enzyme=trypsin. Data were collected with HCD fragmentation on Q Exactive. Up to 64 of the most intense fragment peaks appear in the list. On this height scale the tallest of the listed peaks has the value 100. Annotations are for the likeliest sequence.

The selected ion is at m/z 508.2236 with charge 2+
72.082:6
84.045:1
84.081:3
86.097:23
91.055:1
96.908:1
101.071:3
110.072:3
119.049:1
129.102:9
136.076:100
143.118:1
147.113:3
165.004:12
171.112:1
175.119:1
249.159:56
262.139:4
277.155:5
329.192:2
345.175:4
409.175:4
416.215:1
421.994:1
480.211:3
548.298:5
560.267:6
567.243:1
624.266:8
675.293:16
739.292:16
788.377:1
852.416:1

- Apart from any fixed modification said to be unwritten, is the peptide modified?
  Yes. To report: oxidation on M7.

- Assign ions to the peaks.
  imm(Y) 136.076, a2 249.159, imm(L/I) 86.097, y7-CH4SO 675.293, y7 739.292, y1-H2O 129.102, y6 624.266, y6-CH4SO 560.267, b2 277.155, y2 262.139, y3 409.175, y3-CH4SO 345.175, y4 480.211, imm(K-NH3) 84.081, y1 147.113, y4-CH4SO 416.215, y8-CH4SO 788.377, y5 567.243

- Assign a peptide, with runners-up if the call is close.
  YLDGSAM[+15.9949]DK
Probability correct: 0.99

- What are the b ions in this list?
  b2.